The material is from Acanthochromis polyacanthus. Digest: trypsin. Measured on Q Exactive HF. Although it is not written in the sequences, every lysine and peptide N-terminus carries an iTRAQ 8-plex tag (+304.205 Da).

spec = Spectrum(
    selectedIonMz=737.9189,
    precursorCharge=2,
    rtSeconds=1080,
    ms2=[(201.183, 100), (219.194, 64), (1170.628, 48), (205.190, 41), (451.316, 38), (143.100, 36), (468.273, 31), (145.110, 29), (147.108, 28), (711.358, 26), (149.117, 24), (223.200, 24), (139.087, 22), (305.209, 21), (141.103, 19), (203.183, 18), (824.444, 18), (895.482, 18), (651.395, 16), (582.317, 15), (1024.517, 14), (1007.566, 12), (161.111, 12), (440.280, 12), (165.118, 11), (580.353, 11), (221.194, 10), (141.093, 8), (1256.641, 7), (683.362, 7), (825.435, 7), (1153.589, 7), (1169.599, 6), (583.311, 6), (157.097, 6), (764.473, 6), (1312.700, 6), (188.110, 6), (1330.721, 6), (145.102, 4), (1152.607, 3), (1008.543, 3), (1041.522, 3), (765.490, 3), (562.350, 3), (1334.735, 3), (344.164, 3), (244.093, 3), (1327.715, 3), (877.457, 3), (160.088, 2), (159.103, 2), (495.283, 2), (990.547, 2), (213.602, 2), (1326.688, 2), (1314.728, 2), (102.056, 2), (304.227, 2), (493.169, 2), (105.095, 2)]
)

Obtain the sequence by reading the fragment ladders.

The 2+ precursor at m/z 737.9189 corresponds to a neutral mass of 1473.823 Da.

y series, reading in from the C-terminus, initial value water plus a proton (19.018):
y1 451.316: +432.298 = K(+304.21)
y2 580.353: +129.037 = E
y3 651.395: +71.042 = A
y4 764.473: +113.078 = L/I
y6 1007.566: +243.093 = a gap, perhaps D + Q, or E + N, or G + W
Remainder from the last y ion to MH+: 467.26 = Y with the terminal +304.21

Beginning at a proton (1.007), read the b ions from the N-terminus:
b1 468.273: +467.266 = Y with the terminal +304.21
b2 582.317: +114.044 = N
b3 711.358: +129.041 = E
b4 824.444: +113.086 = L/I
b5 895.482: +71.038 = A
b6 1024.517: +129.035 = E
Delta (MH+ - H2O - last b): 432.30 = K(+304.21)

The sequence assigned to this spectrum is YNELAEK, and its computed mass is 1473.829 Da. The steps do not tell L from I, so the letters chosen there are not shown by the ladders.

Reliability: 0.99
Ions assigned: 102.056 immonium E; 305.209 tag ion; 440.280 a1; 451.316 y1; 468.273 b1; 495.283 y6-18^2+; 562.350 y2-18; 580.353 y2; 582.317 b2; 651.395 y3; 683.362 a3; 711.358 b3; 764.473 y4; 824.444 b4; 877.457 b5-18; 895.482 b5; 990.547 y6-17; 1007.566 y6; 1024.517 b6